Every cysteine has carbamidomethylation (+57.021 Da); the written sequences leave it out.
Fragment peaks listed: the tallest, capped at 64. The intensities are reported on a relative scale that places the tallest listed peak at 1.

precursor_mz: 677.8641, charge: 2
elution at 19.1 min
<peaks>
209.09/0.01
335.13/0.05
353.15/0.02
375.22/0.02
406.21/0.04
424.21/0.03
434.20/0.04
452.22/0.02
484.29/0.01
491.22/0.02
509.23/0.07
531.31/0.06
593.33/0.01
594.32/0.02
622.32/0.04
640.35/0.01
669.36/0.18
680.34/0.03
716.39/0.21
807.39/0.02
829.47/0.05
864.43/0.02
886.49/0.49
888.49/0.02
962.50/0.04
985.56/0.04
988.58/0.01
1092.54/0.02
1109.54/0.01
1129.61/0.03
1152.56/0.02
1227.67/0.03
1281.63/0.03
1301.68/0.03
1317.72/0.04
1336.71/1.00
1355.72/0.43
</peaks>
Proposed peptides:
1. QPGSVGIGQGVEVK: high
Monoisotopic mass: 1353.7252 Da | Precursor mass error: -8.5 ppm | Bonds covered: 8 of 13 | Source protein: Peroxisomal-coenzyme A synthetase (PDIGIT_LOCUS11368, A0A9W4XUL3) | Species: Periconia digitata
Fragment annotation: 886.49 -> y9+, 716.39 -> y7+, 509.23 -> b6-NH3+, 531.31 -> y5+, 829.47 -> y8+, 622.32 -> b7-NH3+, 985.56 -> y10+, 962.50 -> b11-H2O+, 1129.61 -> y12+, 353.15 -> b4-NH3+, 375.22 -> y3+, 807.39 -> b9-NH3+, 209.09 -> b2-NH3+, 1109.54 -> b12+

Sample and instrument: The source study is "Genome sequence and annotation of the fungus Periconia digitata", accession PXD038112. Species sampled: Periconia digitata. Conditions of this sample: strain: Y3 (CNCM I-4278); material: mycelium. Protease used: trypsin. The experiment used timsTOF Pro as its mass spectrometer.